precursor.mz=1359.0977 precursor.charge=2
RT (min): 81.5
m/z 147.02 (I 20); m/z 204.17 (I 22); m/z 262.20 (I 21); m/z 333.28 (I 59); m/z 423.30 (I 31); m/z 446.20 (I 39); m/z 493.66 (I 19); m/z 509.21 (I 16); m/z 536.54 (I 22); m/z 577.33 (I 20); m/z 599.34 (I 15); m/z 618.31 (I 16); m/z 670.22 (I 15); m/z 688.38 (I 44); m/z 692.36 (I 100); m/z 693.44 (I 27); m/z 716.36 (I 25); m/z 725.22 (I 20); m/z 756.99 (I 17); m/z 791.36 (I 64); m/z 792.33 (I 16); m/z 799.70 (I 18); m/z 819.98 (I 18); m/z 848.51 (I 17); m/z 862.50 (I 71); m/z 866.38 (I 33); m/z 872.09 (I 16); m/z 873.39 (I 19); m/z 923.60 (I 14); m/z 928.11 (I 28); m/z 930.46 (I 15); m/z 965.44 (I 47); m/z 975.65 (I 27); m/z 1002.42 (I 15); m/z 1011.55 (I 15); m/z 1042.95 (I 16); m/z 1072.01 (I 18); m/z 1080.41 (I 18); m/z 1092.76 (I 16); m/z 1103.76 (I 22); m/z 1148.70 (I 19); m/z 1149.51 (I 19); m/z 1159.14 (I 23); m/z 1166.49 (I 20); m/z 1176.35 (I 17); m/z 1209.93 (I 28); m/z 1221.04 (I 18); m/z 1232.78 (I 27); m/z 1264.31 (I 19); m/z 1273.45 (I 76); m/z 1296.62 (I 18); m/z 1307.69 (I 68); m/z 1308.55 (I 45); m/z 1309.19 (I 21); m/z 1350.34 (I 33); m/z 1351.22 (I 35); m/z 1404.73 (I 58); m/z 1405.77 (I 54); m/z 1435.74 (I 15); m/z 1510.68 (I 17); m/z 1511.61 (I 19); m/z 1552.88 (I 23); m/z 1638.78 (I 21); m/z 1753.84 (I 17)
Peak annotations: 262.20 y2 | 333.28 y3 | 446.20 y4 | 577.33 y5 | 692.36 y6 | 791.36 y7 | 862.50 y8 | 975.65 y9 | 1103.76 y10 | 1232.78 y11 | 1404.73 y13 | 1638.78 y15 | 819.98 y15++ | 1092.76 y20++ | 1273.45 y24++ | 866.38 b9 | 965.44 b10 | 1166.49 b12 | 1264.31 y24-H2O++ | 618.31 b7-NH3 | 688.38 b8-H2O | 848.51 b9-H2O | 1149.51 b12-NH3 | 1296.62 b13-NH3 | 1350.34 parent-H2O++ | 693.44 y6 13C | 792.33 y7 13C | 1405.77 y13 13C
Putative peptide: TASC(cam)GGTAC(cam)VNSFGDEQLAVDMLADK
P(correct): 0.99
Formula: C110H177N31O43S3
Monoisotopic mass: 2716.1779 Da
Cleavages seen: 17 of 25
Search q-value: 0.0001
Stretches of unproven order: T1-A2, S3-G6, T7-C9, G14-D15, D25-K26

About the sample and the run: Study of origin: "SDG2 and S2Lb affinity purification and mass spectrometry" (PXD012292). The sample analysed here came from Arabidopsis thaliana. Sample details: material: seedlings; time: 10 days old. The sample was digested using trypsin. For these measurements the instrument was Orbitrap Fusion. Low-resolution MS/MS; allow 0.5 m/z on fragment masses.